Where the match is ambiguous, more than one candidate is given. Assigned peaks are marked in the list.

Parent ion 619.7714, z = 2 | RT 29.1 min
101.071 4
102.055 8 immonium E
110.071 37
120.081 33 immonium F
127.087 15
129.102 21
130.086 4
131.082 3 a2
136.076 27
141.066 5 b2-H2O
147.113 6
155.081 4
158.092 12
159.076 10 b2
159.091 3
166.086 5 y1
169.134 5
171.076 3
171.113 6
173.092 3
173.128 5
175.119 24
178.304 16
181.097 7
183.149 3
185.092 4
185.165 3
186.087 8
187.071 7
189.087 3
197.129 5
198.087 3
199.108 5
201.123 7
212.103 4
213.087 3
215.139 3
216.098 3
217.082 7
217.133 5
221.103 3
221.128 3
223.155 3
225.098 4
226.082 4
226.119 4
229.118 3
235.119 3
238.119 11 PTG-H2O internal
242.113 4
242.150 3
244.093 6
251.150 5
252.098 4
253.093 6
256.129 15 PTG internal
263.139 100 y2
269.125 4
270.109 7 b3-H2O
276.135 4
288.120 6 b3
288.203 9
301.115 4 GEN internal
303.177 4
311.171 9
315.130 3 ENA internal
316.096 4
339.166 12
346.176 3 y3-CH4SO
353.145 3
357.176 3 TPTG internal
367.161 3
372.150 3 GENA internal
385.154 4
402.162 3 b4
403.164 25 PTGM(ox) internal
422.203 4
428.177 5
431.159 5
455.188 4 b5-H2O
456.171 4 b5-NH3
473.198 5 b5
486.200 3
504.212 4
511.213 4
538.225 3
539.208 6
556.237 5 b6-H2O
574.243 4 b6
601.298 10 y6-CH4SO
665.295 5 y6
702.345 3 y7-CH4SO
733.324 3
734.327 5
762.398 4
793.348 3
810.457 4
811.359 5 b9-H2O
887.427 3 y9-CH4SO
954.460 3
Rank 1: TGENATPTGM(ox)PF
Match confidence: 98%
Modified residues: oxidation on M10
Precursor error: -0.2 ppm
Share of listed intensity explained: 40%
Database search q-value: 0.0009
Taxon: Scylla paramamosain
Precursor neutral mass: 1237.528 Da

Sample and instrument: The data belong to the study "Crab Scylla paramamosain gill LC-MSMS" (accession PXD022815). Sample source (organism): Scylla paramamosain. Protein cleavage by trypsin. Acquisition: HCD on Orbitrap Fusion Lumos.